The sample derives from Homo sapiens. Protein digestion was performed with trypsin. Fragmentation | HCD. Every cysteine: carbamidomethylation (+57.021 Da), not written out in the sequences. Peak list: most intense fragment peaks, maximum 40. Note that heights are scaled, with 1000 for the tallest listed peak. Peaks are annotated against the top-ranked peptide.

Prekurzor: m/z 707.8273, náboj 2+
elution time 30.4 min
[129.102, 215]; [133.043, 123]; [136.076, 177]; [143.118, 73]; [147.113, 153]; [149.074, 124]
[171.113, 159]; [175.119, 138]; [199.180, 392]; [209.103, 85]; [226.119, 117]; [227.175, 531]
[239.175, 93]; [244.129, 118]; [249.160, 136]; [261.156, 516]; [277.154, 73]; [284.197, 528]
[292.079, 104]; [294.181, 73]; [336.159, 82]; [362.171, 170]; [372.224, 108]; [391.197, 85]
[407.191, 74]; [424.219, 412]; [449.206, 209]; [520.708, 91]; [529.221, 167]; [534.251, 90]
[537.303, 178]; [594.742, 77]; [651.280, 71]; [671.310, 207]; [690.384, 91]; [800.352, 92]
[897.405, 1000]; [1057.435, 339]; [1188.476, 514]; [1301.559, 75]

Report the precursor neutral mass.
A neutral mass of 1413.640 Da follows from (m/z − 1.00728) × 2.

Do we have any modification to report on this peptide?
The answer is no.

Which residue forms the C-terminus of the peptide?
Arginine (R)

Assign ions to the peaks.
{"y1": 175.119, "y4": 534.251, "y5": 671.310, "y5^2": 336.159, "y6": 800.352, "y7": 897.405, "y7^2": 449.206, "y8": 1057.435, "y8^2": 529.221, "y9": 1188.476, "y9^2": 594.742, "y10": 1301.559, "y10^2": 651.280, "b2": 227.175, "y8-NH3^2": 520.708, "a2": 199.180, "int MC": 292.079, "imm C(cam)": 133.043}

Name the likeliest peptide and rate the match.
ILMCPEHETER, probability 0.99